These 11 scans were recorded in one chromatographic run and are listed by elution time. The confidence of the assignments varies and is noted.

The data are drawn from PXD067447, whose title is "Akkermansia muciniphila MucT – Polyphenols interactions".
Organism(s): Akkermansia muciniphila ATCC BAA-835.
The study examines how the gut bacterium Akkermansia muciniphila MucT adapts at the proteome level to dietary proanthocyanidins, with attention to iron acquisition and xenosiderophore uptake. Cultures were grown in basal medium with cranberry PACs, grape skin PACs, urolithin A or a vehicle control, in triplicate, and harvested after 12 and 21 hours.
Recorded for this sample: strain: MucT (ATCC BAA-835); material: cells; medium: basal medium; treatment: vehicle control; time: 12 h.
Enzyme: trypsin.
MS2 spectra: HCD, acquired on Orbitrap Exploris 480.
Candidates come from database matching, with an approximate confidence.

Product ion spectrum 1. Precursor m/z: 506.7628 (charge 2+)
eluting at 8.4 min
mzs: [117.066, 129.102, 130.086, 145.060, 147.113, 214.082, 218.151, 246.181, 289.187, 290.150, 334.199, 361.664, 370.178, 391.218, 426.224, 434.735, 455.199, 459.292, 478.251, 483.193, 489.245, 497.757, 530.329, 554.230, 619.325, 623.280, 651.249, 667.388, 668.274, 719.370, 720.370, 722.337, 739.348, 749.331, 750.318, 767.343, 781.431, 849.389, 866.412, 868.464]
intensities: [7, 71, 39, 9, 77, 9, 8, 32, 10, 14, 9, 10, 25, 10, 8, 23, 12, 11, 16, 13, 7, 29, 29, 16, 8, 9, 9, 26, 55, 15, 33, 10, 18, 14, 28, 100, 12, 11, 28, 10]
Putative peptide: GSSNHANVVK
Probability correct: 0.99
Modified residues: none | Cleavage: one end was not made by the enzyme
Labelled peaks: [(147.113, "y1"), (246.181, "y2"), (459.292, "y4"), (530.329, "y5"), (667.388, "y6"), (334.199, "y6(2+)"), (781.431, "y7"), (391.218, "y7(2+)"), (868.464, "y8"), (434.735, "y8(2+)"), (478.251, "y9(2+)"), (145.060, "b2"), (483.193, "b5"), (554.230, "b6"), (668.274, "b7"), (767.343, "b8"), (866.412, "b9"), (129.102, "y1-H2O"), (130.086, "y1-NH3"), (426.224, "y8-NH3(2+)"), (214.082, "b3-H2O"), (651.249, "b7-NH3"), (749.331, "b8-H2O"), (750.318, "b8-NH3"), (849.389, "b9-NH3"), (117.066, "a2"), (455.199, "a5"), (739.348, "a8"), (497.757, "p-H2O(2+)")]

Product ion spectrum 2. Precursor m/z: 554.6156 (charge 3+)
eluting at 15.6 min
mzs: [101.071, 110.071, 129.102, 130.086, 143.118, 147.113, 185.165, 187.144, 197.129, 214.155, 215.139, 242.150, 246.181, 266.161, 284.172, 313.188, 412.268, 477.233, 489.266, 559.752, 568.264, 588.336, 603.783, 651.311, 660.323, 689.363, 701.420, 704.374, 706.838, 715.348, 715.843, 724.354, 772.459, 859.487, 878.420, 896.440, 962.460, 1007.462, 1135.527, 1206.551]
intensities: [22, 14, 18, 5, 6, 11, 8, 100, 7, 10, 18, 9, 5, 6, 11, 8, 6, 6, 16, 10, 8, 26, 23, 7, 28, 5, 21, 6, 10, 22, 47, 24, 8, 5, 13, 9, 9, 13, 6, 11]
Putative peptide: TLQLAQEC(pam)YEKHK
Probability correct: 0.90
Modified residues: propionamide on C8
Labelled peaks: [(147.113, "y1"), (284.172, "y2"), (412.268, "y3"), (704.374, "y5"), (878.420, "y6"), (1007.462, "y7"), (1135.527, "y8"), (568.264, "y8(2+)"), (1206.551, "y9"), (603.783, "y9(2+)"), (660.323, "y10(2+)"), (724.354, "y11(2+)"), (215.139, "b2"), (129.102, "y1-H2O"), (130.086, "y1-NH3"), (266.161, "y2-H2O"), (559.752, "y8-NH3(2+)"), (715.348, "y11-H2O(2+)"), (715.843, "y11-NH3(2+)"), (197.129, "b2-H2O"), (187.144, "a2"), (214.155, "internal LQ-CO"), (242.150, "internal LQ"), (313.188, "internal QLA"), (101.071, "imm Q"), (110.071, "imm H")]

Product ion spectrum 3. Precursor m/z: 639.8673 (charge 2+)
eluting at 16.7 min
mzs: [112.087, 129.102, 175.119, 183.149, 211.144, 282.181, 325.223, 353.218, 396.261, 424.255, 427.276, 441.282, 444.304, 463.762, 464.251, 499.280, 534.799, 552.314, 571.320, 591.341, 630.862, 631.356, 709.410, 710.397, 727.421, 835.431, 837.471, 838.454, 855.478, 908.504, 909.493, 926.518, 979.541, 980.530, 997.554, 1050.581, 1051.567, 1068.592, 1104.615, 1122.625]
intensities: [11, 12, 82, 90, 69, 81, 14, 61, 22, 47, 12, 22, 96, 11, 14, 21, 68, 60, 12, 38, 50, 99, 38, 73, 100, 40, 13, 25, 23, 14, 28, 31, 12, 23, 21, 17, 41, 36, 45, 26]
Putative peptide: PLAAAQPADLRR
Probability correct: 0.99
Modified residues: none | Cleavage: one end was not made by the enzyme
Labelled peaks: [(175.119, "y1"), (444.304, "y3"), (727.421, "y6"), (855.478, "y7"), (926.518, "y8"), (463.762, "y8(2+)"), (997.554, "y9"), (499.280, "y9(2+)"), (1068.592, "y10"), (534.799, "y10(2+)"), (591.341, "y11(2+)"), (211.144, "b2"), (282.181, "b3"), (353.218, "b4"), (424.255, "b5"), (552.314, "b6"), (835.431, "b9"), (1104.615, "b11"), (427.276, "y3-NH3"), (709.410, "y6-H2O"), (710.397, "y6-NH3"), (837.471, "y7-H2O"), (838.454, "y7-NH3"), (908.504, "y8-H2O"), (909.493, "y8-NH3"), (979.541, "y9-H2O"), (980.530, "y9-NH3"), (1050.581, "y10-H2O"), (1051.567, "y10-NH3"), (183.149, "a2"), (325.223, "a4"), (396.261, "a5"), (630.862, "p-H2O(2+)"), (631.356, "p-NH3(2+)"), (112.087, "imm R-NH3")]

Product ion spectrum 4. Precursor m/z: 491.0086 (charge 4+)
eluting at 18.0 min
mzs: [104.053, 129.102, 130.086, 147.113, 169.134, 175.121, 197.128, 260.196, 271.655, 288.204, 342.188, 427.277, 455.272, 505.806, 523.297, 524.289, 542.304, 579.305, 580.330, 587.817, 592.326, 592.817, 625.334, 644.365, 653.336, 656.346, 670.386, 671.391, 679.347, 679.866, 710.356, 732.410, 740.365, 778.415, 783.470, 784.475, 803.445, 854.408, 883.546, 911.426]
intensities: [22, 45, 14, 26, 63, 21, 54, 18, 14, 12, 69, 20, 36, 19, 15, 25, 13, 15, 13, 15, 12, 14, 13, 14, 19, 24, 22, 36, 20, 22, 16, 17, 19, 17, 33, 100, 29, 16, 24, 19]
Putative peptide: RGQISNMENKANAC(pam)ILK
Probability correct: 0.70
Also possible: other, probability 0.30
Labelled peaks: [(147.113, "y1"), (260.196, "y2"), (732.410, "y6"), (803.445, "y7"), (523.297, "y9(2+)"), (587.817, "y10(2+)"), (653.336, "y11(2+)"), (710.356, "y12(2+)"), (342.188, "b3"), (455.272, "b4"), (542.304, "b5"), (271.655, "b5(2+)"), (656.346, "b6"), (129.102, "y1-H2O"), (130.086, "y1-NH3"), (579.305, "y10-NH3(2+)"), (524.289, "b5-H2O"), (427.277, "a4"), (104.053, "imm M")]

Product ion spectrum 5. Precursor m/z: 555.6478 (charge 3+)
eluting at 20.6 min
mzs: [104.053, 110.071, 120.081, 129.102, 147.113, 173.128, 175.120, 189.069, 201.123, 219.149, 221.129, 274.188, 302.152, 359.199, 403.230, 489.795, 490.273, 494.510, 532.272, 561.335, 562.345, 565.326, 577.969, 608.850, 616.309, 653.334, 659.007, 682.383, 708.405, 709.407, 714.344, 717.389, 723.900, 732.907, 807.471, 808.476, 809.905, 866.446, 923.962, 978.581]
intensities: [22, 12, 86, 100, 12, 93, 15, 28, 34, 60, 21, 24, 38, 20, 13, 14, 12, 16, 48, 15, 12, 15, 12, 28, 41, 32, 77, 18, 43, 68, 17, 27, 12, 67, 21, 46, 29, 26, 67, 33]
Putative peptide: TVTFSN(deam)GLKGDGKLVK
Probability correct: 0.65
Also possible: other, probability 0.35
Labelled peaks: [(147.113, "y1"), (608.850, "y12(2+)"), (682.383, "y13(2+)"), (732.907, "y14(2+)"), (201.123, "b2"), (129.102, "y1-H2O"), (723.900, "y14-H2O(2+)"), (173.128, "a2"), (120.081, "imm F")]

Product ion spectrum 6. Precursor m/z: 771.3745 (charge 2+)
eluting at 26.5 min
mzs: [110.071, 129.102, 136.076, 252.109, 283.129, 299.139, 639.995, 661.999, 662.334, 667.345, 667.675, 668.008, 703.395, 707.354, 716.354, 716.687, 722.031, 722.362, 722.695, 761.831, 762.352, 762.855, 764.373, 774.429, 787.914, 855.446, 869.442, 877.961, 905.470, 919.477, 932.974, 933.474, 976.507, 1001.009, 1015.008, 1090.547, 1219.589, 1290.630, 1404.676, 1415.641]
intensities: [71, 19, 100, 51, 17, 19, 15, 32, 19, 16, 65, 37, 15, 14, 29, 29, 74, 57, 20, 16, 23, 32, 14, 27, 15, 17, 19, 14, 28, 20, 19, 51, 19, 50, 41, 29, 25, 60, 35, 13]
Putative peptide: HNAENAMAAVLAC(pam)R
Probability correct: 0.70
Also possible: other, probability 0.30
Labelled peaks: [(703.395, "y6"), (774.429, "y7"), (905.470, "y8"), (976.507, "y9"), (1090.547, "y10"), (1219.589, "y11"), (1290.630, "y12"), (1404.676, "y13"), (252.109, "b2"), (762.855, "p-NH3(2+)"), (110.071, "imm H")]

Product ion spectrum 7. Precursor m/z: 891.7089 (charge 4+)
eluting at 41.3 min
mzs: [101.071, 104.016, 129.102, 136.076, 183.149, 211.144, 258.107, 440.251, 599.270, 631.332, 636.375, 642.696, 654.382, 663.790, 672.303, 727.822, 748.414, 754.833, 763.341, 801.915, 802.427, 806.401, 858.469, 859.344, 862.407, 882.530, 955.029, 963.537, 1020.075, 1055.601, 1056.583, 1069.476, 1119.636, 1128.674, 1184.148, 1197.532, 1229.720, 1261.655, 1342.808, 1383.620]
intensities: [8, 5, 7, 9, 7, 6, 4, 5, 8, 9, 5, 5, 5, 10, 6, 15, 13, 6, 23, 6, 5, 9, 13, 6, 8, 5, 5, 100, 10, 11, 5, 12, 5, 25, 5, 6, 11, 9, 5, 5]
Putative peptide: C(pam)GYEHPTPIQEQAIPIILEGRDLIGASQTGTGK
Probability correct: 0.25
Also possible: C(pam)GYEHPTPIQEQAIPLILEGRDLIGASQTGTGK, probability 0.10; other, probability 0.65
Labelled peaks for the leading candidate: [(806.401, "y9"), (801.915, "y16(2+)"), (858.469, "y17(2+)"), (963.537, "y19(2+)"), (642.696, "y19(3+)"), (1020.075, "y20(2+)"), (1055.601, "y21(2+)"), (1119.636, "y22(2+)"), (1184.148, "y23(2+)"), (859.344, "b7"), (1069.476, "b9"), (1197.532, "b10"), (599.270, "b10(2+)"), (663.790, "b11(2+)"), (727.822, "b12(2+)"), (763.341, "b13(2+)"), (129.102, "y1-H2O"), (955.029, "y19-NH3(2+)"), (754.833, "b13-NH3(2+)"), (183.149, "internal PI-CO"), (211.144, "internal PI"), (258.107, "internal QE"), (440.251, "internal TPIQ"), (101.071, "imm Q"), (136.076, "imm Y")]

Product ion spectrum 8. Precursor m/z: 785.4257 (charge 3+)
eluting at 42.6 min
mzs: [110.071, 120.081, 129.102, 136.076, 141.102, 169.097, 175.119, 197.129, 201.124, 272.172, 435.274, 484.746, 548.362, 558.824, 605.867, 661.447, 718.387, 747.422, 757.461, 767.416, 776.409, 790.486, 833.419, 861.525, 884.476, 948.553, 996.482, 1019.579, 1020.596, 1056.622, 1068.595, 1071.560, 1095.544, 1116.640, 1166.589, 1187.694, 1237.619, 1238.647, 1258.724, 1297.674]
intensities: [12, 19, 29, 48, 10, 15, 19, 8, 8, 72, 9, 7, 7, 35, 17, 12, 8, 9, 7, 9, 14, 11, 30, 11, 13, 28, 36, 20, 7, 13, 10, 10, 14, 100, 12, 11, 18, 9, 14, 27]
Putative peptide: KNAALGYDYVAAPASAELLFLR selected as M+1
Probability correct: 0.99
Modified residues: none
Labelled peaks: [(175.119, "y1"), (435.274, "y3"), (548.362, "y4"), (661.447, "y5"), (790.486, "y6"), (861.525, "y7"), (948.553, "y8"), (1019.579, "y9"), (1116.640, "y10"), (558.824, "y10(2+)"), (1187.694, "y11"), (1258.724, "y12"), (718.387, "b7"), (833.419, "b8"), (996.482, "b9"), (1095.544, "b10"), (1166.589, "b11"), (1237.619, "b12"), (141.102, "internal AP-CO"), (169.097, "internal AP"), (120.081, "imm F"), (136.076, "imm Y")]

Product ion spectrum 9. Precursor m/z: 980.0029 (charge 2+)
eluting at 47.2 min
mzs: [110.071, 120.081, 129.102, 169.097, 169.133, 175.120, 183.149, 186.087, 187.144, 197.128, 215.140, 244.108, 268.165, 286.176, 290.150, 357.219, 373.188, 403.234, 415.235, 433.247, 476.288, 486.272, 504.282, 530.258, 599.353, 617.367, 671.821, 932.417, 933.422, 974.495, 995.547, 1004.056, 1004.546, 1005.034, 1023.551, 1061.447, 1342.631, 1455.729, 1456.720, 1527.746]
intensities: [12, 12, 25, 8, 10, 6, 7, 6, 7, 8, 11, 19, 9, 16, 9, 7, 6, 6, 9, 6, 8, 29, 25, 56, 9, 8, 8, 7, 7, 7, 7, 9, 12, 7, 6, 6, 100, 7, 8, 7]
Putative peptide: TLAFAIPALEC(pam)IDPEER
Probability correct: 0.70
Also possible: other, probability 0.30
Labelled peaks: [(175.120, "y1"), (530.258, "y4"), (932.417, "y7"), (1342.631, "y11"), (671.821, "y11(2+)"), (1455.729, "y12"), (215.140, "b2"), (286.176, "b3"), (433.247, "b4"), (504.282, "b5"), (617.367, "b6"), (197.128, "b2-H2O"), (268.165, "b3-H2O"), (415.235, "b4-H2O"), (486.272, "b5-H2O"), (599.353, "b6-H2O"), (187.144, "a2"), (476.288, "a5"), (169.097, "internal PA"), (290.150, "internal AFA"), (403.234, "internal LAFA"), (120.081, "imm F"), (933.422, "y7 isotope"), (1456.720, "y12 isotope")]

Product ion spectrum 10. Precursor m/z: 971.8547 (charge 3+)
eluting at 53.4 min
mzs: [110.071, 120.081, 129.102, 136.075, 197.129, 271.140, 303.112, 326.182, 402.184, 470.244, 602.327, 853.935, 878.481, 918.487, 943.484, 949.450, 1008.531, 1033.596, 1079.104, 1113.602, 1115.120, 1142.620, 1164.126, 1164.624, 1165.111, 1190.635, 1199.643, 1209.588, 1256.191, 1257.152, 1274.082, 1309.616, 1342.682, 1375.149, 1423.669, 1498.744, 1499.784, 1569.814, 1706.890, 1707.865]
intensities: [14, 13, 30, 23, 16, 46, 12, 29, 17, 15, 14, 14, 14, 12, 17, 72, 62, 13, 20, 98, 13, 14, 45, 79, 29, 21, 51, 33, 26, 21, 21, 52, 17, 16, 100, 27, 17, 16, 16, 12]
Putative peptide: VGNMLATPLPVLHAGVETYAYLLEAGGR selected as M+1
Probability correct: 0.90
Modified residues: none
Labelled peaks: [(602.327, "y6"), (878.481, "y8"), (1342.682, "y12"), (1498.744, "y14"), (1569.814, "y15"), (853.935, "y16(2+)"), (1008.531, "y19(2+)"), (1113.602, "y21(2+)"), (1164.126, "y22(2+)"), (1199.643, "y23(2+)"), (1256.191, "y24(2+)"), (271.140, "b3"), (402.184, "b4"), (1190.635, "y23-H2O(2+)"), (129.102, "a2"), (197.129, "internal PV"), (303.112, "internal GNM"), (110.071, "imm H"), (136.075, "imm Y"), (1164.624, "y22(2+) isotope")]

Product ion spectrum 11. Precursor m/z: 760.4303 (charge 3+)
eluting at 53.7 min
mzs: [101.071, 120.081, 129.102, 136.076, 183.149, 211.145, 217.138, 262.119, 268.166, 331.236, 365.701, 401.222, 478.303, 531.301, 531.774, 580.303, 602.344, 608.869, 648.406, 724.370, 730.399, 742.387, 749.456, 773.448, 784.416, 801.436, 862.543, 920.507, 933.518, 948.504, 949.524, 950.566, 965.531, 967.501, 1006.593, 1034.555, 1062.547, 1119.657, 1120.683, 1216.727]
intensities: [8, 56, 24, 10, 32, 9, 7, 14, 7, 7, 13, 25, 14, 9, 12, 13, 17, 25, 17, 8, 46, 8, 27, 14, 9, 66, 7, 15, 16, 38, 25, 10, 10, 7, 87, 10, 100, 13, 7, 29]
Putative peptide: RLNFAQAFNPIGSLTGIFLAK selected as M+1
Probability correct: 0.99
Modified residues: none
Labelled peaks: [(331.236, "y3"), (478.303, "y4"), (648.406, "y6"), (749.456, "y7"), (862.543, "y8"), (1006.593, "y10"), (1216.727, "y12"), (608.869, "y12(2+)"), (531.301, "b4"), (602.344, "b5"), (730.399, "b6"), (365.701, "b6(2+)"), (801.436, "b7"), (401.222, "b7(2+)"), (948.504, "b8"), (1062.547, "b9"), (531.774, "b9(2+)"), (580.303, "b10(2+)"), (129.102, "y1-H2O"), (784.416, "b7-NH3"), (965.531, "b18-H2O(2+)"), (920.507, "a8"), (1034.555, "a9"), (183.149, "internal PI-CO"), (211.145, "internal PI"), (262.119, "internal NF"), (268.166, "internal PIG"), (101.071, "imm Q"), (120.081, "imm F")]